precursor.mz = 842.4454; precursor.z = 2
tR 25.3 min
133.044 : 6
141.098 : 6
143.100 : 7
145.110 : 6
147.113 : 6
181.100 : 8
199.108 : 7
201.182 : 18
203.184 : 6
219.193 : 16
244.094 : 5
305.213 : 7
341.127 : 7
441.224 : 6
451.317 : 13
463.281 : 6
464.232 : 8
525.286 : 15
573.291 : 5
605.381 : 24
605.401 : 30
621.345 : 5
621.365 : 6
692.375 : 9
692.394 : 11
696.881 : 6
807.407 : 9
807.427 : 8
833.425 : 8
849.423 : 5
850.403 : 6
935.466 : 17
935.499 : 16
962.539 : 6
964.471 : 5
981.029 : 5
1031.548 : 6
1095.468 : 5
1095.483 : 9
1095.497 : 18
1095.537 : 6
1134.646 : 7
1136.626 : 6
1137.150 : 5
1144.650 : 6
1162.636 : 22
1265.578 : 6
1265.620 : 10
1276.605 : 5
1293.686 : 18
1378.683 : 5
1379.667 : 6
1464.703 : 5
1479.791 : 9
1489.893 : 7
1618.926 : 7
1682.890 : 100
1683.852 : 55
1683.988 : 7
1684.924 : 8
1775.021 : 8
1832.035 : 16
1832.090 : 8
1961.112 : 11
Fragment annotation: intact tag 305.213; b6(2+) 525.286; b9(2+) 696.881; p-H2O(2+) 833.425; y8 850.403; b5 962.539; b6-H2O 1031.548; a7 1134.646; b7-H2O 1144.650; b7 1162.636; b8 1293.686; b10 1479.791; p 1683.852
Best match: (itraq8)-REPFQSLMVSGE
ID confidence: 0.90
Modified residues: an iTRAQ 8-plex tag on the N-terminus
Chemical formula: C66[13C]7H118N19[15N]O23S
Error: +9.4 ppm
Explained intensity: 24%
Measured neutral mass: 1682.876 Da
Residues whose order the peaks leave open: R1-F4, G11-E12

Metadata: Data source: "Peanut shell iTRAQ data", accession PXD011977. This sample is of Arachis hypogaea origin. Recorded for this sample: run type: fraction series; material: shell; extract: high-pH reversed-phase peptide fraction; itraq channels: mixed treatment conditions. Enzyme: trypsin. Analysis was carried out on TripleTOF 5600.